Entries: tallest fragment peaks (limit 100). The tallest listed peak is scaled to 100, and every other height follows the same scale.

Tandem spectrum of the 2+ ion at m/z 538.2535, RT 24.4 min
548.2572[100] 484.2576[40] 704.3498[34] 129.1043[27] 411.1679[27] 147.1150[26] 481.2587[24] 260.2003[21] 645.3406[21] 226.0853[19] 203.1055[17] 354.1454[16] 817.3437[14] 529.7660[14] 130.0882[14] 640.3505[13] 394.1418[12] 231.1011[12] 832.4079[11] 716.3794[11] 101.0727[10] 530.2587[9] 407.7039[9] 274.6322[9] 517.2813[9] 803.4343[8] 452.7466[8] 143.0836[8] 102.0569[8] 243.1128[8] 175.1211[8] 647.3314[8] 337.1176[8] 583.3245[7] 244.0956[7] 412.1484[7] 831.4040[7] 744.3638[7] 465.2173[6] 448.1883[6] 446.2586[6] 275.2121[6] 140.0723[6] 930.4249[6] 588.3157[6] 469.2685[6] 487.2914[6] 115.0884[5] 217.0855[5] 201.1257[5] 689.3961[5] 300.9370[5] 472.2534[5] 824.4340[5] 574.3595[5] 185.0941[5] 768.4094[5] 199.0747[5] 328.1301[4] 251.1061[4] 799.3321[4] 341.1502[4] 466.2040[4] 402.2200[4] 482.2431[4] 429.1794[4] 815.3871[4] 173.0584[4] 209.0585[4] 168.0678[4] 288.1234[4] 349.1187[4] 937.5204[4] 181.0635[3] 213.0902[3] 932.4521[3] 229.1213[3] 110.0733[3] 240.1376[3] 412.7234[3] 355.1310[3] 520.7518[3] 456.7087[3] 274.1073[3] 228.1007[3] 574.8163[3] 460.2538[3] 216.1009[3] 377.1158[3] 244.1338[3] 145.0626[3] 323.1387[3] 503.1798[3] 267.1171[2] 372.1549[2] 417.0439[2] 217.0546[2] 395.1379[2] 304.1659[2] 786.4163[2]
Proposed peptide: ENQGVPM(ox)ER
How sure: 99%
Formula: C42H70N14O17S
Backbone bonds with an ion: 6 of 8
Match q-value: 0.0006
Source protein: UDP-N-acetylglucosamine 2-epimerase (non-hydrolyzing) (wecB, A0AAW9K2E1)
Measured neutral mass: 1074.492 Da
Residues the ladder does not order: E1-N2, P6-M7
Identified fragments: Q immonium 101.0727, a1 102.0569, y1 175.1211, a2 216.1009, b2-H2O 226.0853, b2 244.0956, y4²⁺ 274.6322, y2 304.1659, b3-H2O 354.1454, b3-NH3 355.1310, b3 372.1549, y7-H2O²⁺ 407.7039, b4-H2O 411.1679, b4-NH3 412.1484, b4 429.1794, y8-NH3²⁺ 465.2173, y4-CH4SO 484.2576, y4 548.2572, y5-CH4SO 583.3245, y6-CH4SO 640.3505, y5 647.3314, y6 704.3498, y7-CH4SO 768.4094, y7-NH3 815.3871, y7 832.4079
Further peaks fit a co-eluting peptide: AATDAGAAAAER [z=2] - b2 143.0836, b3 244.1338, y5 517.2813, y6 588.3157, y7 645.3406, y8 716.3794, y9 831.4040, y10 932.4521

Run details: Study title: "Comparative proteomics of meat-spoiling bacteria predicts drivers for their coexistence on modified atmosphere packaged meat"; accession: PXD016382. Recorded for this sample: material: bacterial cells; medium: meat simulation medium; time: exponential growth phase. Proteins were digested with trypsin. Spectra were recorded on Q Exactive HF-X using HCD fragmentation.